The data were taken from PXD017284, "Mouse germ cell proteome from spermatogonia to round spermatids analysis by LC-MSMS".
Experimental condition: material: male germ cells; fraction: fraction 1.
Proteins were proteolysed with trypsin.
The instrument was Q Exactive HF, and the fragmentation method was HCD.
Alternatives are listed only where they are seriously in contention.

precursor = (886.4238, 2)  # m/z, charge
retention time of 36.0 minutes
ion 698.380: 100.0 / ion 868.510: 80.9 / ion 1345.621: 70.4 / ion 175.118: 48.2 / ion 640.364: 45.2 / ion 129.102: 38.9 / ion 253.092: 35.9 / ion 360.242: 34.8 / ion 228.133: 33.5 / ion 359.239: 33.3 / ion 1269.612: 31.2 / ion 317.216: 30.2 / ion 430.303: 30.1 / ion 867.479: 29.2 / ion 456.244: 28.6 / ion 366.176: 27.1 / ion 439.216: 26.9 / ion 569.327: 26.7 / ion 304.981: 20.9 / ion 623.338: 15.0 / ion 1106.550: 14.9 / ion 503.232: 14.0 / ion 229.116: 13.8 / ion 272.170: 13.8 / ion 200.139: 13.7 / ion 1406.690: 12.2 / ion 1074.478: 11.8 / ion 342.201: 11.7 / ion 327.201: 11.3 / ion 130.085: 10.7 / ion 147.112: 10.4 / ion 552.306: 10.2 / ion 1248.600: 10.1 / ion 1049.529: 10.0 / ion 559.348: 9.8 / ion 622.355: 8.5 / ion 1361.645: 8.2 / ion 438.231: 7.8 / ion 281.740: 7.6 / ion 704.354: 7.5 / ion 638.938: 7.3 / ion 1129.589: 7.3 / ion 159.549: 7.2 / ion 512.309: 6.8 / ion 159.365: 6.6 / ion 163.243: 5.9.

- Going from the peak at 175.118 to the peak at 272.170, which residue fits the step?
  Measured gap 97.052 versus residue mass 97.053: a match to proline (P).

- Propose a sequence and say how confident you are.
  DHLHYGHVDPESIPR
Assignment confidence: high, 99%
Not ruled out: -

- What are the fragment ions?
  y1	175.118
b2	253.092
y2	272.170
b3	366.176
b4	503.232
y6	698.380
y9	1049.529
b9	1074.478
y10	1106.550
y11	1269.612
y12	1406.690